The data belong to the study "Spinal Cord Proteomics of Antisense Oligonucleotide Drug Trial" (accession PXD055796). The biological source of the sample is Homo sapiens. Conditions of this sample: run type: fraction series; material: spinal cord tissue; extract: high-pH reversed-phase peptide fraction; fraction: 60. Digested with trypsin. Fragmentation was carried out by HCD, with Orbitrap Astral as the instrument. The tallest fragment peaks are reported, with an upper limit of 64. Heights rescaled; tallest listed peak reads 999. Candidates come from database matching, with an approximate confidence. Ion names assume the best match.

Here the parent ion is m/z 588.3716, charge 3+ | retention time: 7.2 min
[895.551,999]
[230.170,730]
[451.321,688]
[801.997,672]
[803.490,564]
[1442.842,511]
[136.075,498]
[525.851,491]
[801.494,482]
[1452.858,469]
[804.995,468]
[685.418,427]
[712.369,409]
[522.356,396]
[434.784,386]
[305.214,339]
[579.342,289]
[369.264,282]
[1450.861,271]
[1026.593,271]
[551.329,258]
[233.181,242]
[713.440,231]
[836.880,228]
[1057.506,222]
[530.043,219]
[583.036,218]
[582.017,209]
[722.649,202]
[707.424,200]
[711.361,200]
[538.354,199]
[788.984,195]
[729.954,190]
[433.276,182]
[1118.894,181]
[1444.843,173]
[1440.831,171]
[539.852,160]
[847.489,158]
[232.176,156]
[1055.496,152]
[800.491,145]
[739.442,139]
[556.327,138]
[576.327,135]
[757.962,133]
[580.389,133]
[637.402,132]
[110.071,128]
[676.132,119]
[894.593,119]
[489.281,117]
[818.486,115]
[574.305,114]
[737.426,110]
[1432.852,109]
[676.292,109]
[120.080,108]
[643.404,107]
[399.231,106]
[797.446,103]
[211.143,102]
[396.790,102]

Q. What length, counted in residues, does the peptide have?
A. It has 7 residues.

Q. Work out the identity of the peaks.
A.
895.551 y(5)
451.321 y(1)
685.418 y(3)
434.784 b(2)++
305.214 intact tag
369.264 b(1)++
1026.593 y(6)
538.354 y(2)
539.852 b(4)++
120.080 Imm-F

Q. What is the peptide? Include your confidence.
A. (tmtpro)-K(tmtpro)MPLFSK(tmtpro) - 0.98

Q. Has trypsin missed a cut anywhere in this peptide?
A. 1 (after K1).

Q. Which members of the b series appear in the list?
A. b1, b2 and b4.